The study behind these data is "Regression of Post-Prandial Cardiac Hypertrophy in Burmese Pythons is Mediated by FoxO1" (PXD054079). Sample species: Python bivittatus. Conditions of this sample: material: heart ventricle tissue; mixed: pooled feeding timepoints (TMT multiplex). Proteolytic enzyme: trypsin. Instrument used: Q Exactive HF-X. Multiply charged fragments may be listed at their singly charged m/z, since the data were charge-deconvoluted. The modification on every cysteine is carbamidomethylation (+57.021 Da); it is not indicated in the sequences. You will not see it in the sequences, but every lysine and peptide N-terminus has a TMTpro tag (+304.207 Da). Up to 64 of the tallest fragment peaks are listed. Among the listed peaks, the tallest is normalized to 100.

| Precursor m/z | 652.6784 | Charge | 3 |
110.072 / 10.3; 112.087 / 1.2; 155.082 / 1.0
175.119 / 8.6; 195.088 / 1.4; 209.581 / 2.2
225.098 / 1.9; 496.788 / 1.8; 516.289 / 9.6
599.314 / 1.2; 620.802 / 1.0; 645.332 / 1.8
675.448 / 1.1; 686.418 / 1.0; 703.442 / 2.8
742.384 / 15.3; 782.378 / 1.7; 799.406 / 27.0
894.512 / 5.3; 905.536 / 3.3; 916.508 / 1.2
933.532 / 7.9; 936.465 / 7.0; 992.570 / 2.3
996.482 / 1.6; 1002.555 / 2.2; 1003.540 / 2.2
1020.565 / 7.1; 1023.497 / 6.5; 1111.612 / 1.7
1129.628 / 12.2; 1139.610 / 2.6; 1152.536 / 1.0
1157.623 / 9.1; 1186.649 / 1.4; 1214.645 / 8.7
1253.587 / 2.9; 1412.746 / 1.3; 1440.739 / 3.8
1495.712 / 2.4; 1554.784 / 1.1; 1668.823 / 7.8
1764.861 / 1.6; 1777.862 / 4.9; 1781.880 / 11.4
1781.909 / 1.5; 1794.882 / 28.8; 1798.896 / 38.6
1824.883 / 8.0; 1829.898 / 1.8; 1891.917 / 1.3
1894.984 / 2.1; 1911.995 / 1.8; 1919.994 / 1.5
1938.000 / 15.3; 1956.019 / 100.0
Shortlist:
1) RLETESHGPEGGNLR - 0.99
Elemental formula: C75[13C]7H135N25[15N]2O28 | Error: -0.6 ppm | Bonds covered: 12 of 14 | Protein: Small VCP/p97-interacting protein (SVIP, A0A9F2R5X2) | Location: 63-77 | Taxon: Python bivittatus | Residues the ladder does not order: L2-E3
Assignments:
- imm H, 110.07
- imm R-NH3, 112.09
- y1, 175.12
- y5, 516.29
- b8-NH3 2+, 599.31
- y6, 645.33
- a3, 675.45
- b3-NH3, 686.42
- b3, 703.44
- y7, 742.38
- y8-NH3, 782.38
- y8, 799.41
- a5, 905.54
- b5-NH3, 916.51
- b5, 933.53
- y9, 936.47
- a6, 992.57
- b6-H2O, 1002.56
- b6-NH3, 1003.54
- b6, 1020.57
- y10, 1023.50
- a7, 1129.63
- b7-H2O, 1139.61
- y11, 1152.54
- b7, 1157.62
- a8, 1186.65
- b8, 1214.65
- y12, 1253.59
- a10, 1412.75
- b10, 1440.74
- y14, 1495.71
- b12, 1554.78
- b13, 1668.82
- b14, 1781.91
- precursor, 1956.02